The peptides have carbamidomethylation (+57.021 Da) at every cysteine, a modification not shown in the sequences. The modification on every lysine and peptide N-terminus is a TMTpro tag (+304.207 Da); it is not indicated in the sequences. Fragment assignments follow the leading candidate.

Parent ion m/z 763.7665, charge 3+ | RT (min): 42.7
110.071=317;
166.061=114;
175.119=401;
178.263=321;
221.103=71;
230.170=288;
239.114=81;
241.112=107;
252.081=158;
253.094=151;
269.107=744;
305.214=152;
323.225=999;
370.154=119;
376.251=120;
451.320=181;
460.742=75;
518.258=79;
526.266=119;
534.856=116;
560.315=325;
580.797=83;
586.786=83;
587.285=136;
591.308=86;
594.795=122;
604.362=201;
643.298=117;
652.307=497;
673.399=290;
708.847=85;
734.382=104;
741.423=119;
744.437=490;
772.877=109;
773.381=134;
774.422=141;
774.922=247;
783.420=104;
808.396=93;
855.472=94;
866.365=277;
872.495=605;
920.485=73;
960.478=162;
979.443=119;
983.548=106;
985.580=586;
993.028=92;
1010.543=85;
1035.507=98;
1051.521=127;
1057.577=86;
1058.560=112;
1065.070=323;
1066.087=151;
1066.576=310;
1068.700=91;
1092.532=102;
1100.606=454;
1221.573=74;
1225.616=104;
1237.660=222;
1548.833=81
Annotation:
305.214,cleaved tag
451.320,y1
534.856,y4++
591.308,b3
866.365,b5
979.443,b6
1068.700,y4
1092.532,b7
1221.573,b8
Peptide call: GNDCDLLEGQKK
Certainty: 0.90
Modified residues: only the fixed ones
Molecular formula: C79[13C]21H168N20[15N]6O31S
Calculated monoisotopic mass: 2288.2616 Da
Mass error: +7.0 ppm
Protein's organism: Mus musculus
Further peaks fit a co-eluting peptide: MHTTFEHDIQALGTQVR (3+), giving y1 175.119, y5 560.315, y6 673.399, y7 744.437, y8 872.495, y9 985.580, b6 1051.521, y10 1100.606, y11 1237.660

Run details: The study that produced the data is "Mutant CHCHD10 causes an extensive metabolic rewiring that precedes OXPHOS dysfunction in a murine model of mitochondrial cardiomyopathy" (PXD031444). Source organism: Mus musculus. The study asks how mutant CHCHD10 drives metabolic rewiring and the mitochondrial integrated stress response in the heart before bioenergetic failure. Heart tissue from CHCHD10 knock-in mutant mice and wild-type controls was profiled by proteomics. Recorded for this sample: material: heart. The peptides come from proteins digested with trypsin. MS instrument: Orbitrap Fusion Lumos | fragmentation: HCD.